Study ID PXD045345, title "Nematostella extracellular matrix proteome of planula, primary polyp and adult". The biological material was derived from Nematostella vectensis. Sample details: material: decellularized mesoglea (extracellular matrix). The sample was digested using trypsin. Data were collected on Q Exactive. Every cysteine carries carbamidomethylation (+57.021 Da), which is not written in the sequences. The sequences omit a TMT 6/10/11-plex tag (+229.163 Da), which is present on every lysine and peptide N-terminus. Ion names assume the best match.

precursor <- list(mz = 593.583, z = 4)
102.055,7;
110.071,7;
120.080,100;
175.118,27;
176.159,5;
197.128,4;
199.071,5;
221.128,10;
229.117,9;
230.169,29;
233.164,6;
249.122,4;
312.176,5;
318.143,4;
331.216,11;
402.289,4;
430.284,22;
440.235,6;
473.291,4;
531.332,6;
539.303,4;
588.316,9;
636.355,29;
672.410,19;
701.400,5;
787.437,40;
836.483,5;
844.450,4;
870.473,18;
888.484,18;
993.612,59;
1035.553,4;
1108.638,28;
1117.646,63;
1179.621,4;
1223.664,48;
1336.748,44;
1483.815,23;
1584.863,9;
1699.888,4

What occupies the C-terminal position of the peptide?
R (arginine).

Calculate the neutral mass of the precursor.
That works out to 2370.303 Da: (m/z − 1.00728) × 4.

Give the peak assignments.
mz,ion
102.06,immonium E
110.07,immonium H
120.08,immonium F
175.12,y1
197.13,int PV
221.13,int TF-CO
229.12,int VE
230.17,tag ion
249.12,int TF
312.18,y2
331.22,b1
402.29,a2
430.28,b2
440.24,y3
473.29,int DK
531.33,a3
539.30,y4
588.32,int DDK
636.36,y5
672.41,b4
701.40,int LDDK
787.44,b5
870.47,b6-H2O
888.48,b6
993.61,y6
1035.55,b7
1108.64,y7
1223.66,y8
1336.75,y9
1483.82,y10
1584.86,y11
1699.89,y12

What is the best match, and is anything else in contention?
- TVELDTFLDDKPVQHR (almost certain, 99%)